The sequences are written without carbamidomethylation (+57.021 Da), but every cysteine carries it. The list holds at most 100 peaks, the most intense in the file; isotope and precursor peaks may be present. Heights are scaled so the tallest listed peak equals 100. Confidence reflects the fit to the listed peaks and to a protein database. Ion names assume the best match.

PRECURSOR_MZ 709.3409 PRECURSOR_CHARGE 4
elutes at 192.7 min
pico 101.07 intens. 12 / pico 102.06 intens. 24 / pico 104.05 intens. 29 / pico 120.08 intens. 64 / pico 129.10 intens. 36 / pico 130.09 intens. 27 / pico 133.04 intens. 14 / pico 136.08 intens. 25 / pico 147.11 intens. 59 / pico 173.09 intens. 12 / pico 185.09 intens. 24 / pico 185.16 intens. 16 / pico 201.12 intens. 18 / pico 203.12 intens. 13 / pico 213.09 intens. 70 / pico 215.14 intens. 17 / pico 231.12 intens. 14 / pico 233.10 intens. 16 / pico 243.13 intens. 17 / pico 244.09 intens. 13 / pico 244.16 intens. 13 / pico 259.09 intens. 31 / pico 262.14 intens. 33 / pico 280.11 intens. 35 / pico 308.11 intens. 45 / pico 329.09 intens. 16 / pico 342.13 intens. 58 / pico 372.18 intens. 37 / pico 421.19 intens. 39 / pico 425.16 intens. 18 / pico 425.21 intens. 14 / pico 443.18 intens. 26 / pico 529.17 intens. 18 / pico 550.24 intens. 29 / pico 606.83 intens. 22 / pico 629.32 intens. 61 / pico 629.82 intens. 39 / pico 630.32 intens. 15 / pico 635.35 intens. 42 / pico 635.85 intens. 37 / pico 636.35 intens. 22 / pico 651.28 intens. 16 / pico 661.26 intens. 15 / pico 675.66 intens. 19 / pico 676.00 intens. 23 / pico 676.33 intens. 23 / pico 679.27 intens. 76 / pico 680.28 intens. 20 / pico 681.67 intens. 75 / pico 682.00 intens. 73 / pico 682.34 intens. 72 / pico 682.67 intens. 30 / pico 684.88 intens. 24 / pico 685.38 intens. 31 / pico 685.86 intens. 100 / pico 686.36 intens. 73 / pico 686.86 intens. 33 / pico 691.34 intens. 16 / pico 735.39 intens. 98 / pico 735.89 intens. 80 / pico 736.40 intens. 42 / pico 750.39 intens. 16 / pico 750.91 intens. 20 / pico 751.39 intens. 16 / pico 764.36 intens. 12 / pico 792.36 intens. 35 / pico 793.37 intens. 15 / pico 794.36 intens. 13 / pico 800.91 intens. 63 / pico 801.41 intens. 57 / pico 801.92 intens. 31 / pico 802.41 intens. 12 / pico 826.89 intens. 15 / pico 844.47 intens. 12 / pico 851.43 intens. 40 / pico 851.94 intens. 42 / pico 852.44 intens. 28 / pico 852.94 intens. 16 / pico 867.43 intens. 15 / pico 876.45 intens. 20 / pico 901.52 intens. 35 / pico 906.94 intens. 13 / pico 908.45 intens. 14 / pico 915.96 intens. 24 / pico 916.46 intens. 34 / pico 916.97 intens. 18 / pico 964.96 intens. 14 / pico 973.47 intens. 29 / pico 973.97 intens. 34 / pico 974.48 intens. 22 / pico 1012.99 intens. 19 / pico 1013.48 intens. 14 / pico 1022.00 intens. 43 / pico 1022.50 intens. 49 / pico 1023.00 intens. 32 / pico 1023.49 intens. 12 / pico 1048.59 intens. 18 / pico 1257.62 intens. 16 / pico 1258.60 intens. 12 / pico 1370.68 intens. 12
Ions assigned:
101.07,Q immonium
102.06,E immonium
104.05,M immonium
120.08,F immonium
129.10,y1-H2O
130.09,y1-NH3
133.04,a1
136.08,Y immonium
147.11,y1
185.09,PD-CO internal
203.12,MV-CO internal
213.09,PD internal
215.14,IE-CO internal
231.12,MV internal
233.10,TM internal
243.13,IE internal
259.09,EE internal
262.14,y2
280.11,a2
308.11,b2
342.13,PDE internal
372.18,IEE internal
421.19,b3
425.21,y3
443.18,PDET internal
550.24,b4
629.32,y10++
629.82,y10++ isotope
630.32,y10++ 2nd isotope
651.28,a5
661.26,b5-H2O
679.27,b5
680.28,b5 isotope
681.67,y17+++
682.00,y17+++ isotope
682.34,y17+++ 2nd isotope
682.67,y17+++ 3rd isotope
685.86,y11++
686.36,y11++ isotope
686.86,y11++ 2nd isotope
735.39,y12++
735.89,y12++ isotope
736.40,y12++ 2nd isotope
792.36,b6
793.37,b6 isotope
800.91,y13++
801.41,y13++ isotope
801.92,y13++ 2nd isotope
851.43,y14++
851.94,y14++ isotope
852.44,y14++ 2nd isotope
852.94,y14++ 3rd isotope
915.96,y15++
916.46,y15++ isotope
916.97,y15++ 2nd isotope
964.96,y16-NH3++
973.47,y16++
973.97,y16++ isotope
1012.99,y17-H2O++
1013.48,y17-H2O++ isotope
1022.00,y17++
1022.50,y17++ isotope
1023.00,y17++ 2nd isotope
1023.49,y17++ 3rd isotope
1257.62,y10
Candidate: CFIEEIPDETMVIGNYRTQLYDK (confidence 99%)
Theoretical neutral mass: 2833.3303 Da; Mass error: +1.5 ppm; Share of listed intensity explained: 78%; From protein: Transmembrane emp24 domain-containing protein 9 (TMED9, Q9BVK6); Observed mass: 2833.334 Da

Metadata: In terms of species, the sample is from Homo sapiens. Digestion of the proteins employed trypsin. Peptides were fragmented with HCD.